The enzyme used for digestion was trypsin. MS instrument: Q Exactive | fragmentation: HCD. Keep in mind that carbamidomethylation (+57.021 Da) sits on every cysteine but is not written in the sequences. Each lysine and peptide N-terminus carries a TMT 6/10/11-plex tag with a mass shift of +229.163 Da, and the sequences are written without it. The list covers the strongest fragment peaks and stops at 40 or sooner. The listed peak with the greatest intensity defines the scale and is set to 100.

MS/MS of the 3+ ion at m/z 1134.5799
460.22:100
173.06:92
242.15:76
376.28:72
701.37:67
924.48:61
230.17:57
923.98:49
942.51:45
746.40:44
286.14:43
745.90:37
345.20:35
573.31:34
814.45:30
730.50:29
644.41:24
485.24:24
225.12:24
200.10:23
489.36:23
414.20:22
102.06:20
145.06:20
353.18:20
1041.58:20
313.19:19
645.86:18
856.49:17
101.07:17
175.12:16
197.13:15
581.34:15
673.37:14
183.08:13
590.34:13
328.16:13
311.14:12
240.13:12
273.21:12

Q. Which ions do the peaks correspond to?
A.
mz,ion
101.07,imm(Q)
102.06,imm(E)
145.06,int. DG-CO
173.06,int. DG
200.10,int. QA
230.17,tag ion
242.15,int. LQ
286.14,int. DGL
345.20,b1
376.28,y1
460.22,b2
489.36,y2
573.31,b3
581.34,y7(2+)
645.86,y8(2+)
673.37,a4
701.37,b4
730.50,y4
745.90,y10(2+)
746.40,y10(2+)+i
814.45,b5
923.98,y14(2+)
924.48,y14(2+)+i
942.51,b6
1041.58,b7

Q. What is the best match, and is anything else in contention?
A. N[Deamidated]DLQLQVQAEADGLADAEERCDQLIK
Match confidence: 99%
Not ruled out: none

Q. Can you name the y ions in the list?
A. y1, y2, y4, y7, y8, y10 and y14.

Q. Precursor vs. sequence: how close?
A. The m/z calculates to 1134.5801, so the error is -0.2 ppm.

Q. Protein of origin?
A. Myosin-4 (Myh4, Q5SX39), residues 889 to 914.

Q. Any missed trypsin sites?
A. Missed cleavage count: 1; located after R20.